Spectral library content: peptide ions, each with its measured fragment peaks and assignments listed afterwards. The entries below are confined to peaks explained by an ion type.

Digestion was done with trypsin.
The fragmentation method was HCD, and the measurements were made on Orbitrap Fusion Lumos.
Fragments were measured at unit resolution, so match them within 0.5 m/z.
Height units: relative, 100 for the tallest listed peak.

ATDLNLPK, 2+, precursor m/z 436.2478
	155.1   15% <b(2)-H2O>
	173.1   31% <b(2)>
	226.2   16% <y(2)-H2O>
	244.2   100% <y(2)>
	270.1   35% <b(3)-H2O>
	288.2   38% <b(3)>
	339.3   11% <y(3)-H2O>
	357.2   26% <y(3)>
	401.2   37% <b(4)>
	402.4   14% <b(4) isotope>
	471.3   20% <y(4)>
	584.5   42% <y(5)>
	585.5   20% <y(5) isotope>
	611.3   17% <b(6)-NH3>
	699.4   78% <y(6)>
	700.4   35% <y(6) isotope>
	800.5   35% <y(7)>
	801.5   21% <y(7) isotope>
Assignment confidence: almost certain

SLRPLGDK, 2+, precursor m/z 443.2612
	173.2   28% <a(2)>
	183.2   2% <b(2)-H2O>
	201.1   6% <b(2)>
	244.2   4% <y(2)-H2O>
	262.2   9% <y(2)>
	301.3   2% <y(3)-H2O>
	319.2   13% <y(3)>
	329.3   4% <a(3)>
	340.2   4% <b(3)-NH3>
	357.3   31% <b(3)>
	358.3   5% <b(3) isotope>
	432.3   4% <y(4)>
	434.6   18% <parent-H2O 2+>
	454.3   3% <b(4)>
	511.4   4% <y(5)-H2O>
	529.4   22% <y(5)>
	530.4   6% <y(5) isotope>
	539.4   23% <a(5)>
	567.4   16% <b(5)>
	568.4   6% <b(5) isotope>
	624.5   26% <b(6)>
	625.4   13% <b(6) isotope>
	667.5   20% <y(6)-H2O>
	685.5   16% <y(6)>
	686.4   7% <y(6) isotope>
	739.5   100% <b(7)>
	740.4   46% <b(7) isotope>
	798.5   2% <y(7)>
Assignment confidence: almost certain

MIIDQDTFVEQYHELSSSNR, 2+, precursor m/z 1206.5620
	175.1   9% <y(1)>
	217.2   36% <a(2)>
	245.1   43% <b(2)>
	358.2   13% <b(3) or y(3)-H2O>
	376.2   13% <y(3)>
	463.3   25% <y(4)>
	473.3   18% <b(4)>
	550.3   47% <y(5)>
	551.3   15% <y(5) isotope>
	573.3   12% <a(5)>
	663.4   49% <y(6)>
	664.3   15% <y(6) isotope>
	675.5   11% <y(11) 2+>
	716.4   13% <b(6)>
	792.5   44% <y(7)>
	793.4   18% <y(7) isotope>
	798.6   11% <y(13) 2+>
	800.4   9% <b(7)-NH3>
	817.5   14% <b(7)>
	906.8   12% <y(15) 2+>
	912.5   10% <y(8)-NH3>
	929.5   72% <y(8)>
	930.5   33% <y(8) isotope>
	946.5   8% <b(8)-H2O>
	964.5   10% <b(8)>
	970.7   26% <y(16) 2+>
	1028.3   32% <y(17) 2+>
	1063.6   8% <b(9)>
	1084.9   40% <y(18) 2+>
	1092.6   50% <y(9)>
	1093.6   26% <y(9) isotope>
	1197.9   35% <parent-H2O 2+>
	1220.6   46% <y(10)>
	1221.6   29% <y(10) isotope>
	1331.6   8% <y(11)-H2O>
	1349.7   100% <y(11)>
	1350.7   60% <y(11) isotope>
	1448.8   56% <y(12)>
	1449.8   46% <y(12) isotope>
	1595.8   43% <y(13)>
	1596.9   35% <y(13) isotope>
	1620.8   9% <b(13)>
	1696.9   44% <y(14)>
	1697.8   35% <y(14) isotope>
	1749.9   12% <b(14)>
	1750.8   14% <b(14) isotope>
	1811.9   38% <y(15)>
	1812.9   31% <y(15) isotope>
	1845.9   9% <b(15)-NH3>
	1847.0   9% <b(15)-NH3 isotope>
	1863.0   11% <b(15)>
	1863.9   8% <b(15) isotope>
	1922.9   8% <y(16)-NH3>
	1940.0   12% <y(16)>
	1941.0   11% <y(16) isotope>
Assignment confidence: almost certain